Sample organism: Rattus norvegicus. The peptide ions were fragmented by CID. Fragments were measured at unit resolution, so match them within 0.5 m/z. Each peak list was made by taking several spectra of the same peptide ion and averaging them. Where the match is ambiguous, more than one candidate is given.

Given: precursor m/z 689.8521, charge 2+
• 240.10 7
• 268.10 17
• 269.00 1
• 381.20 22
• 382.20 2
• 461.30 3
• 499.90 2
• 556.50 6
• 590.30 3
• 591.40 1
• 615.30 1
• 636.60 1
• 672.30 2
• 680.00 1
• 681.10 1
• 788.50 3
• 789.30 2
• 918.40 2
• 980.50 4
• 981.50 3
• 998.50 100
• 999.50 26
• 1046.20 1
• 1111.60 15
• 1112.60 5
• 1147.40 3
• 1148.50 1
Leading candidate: GPLIQFQMMTGR
Probability: 0.90
PTMs: none
Molecular formula: C60H99N17O16S2
Calculated mass: 1377.6897 Da
Intensity explained: 89%
Residues whose order the peaks leave open: G1-L3, Q5-T10, G11-R12
Fragment annotation:
ion	m/z
y8	998.50
y9 +I	1111.60
y9^2+	556.50
b3 +GPL	268.10
b4 +I	381.20
b10	1147.40
y8-H2O	980.50
a3	240.10
b4 iso1	382.20
y8 iso1	999.50
y9 iso1	1112.60
b10 iso1	1148.50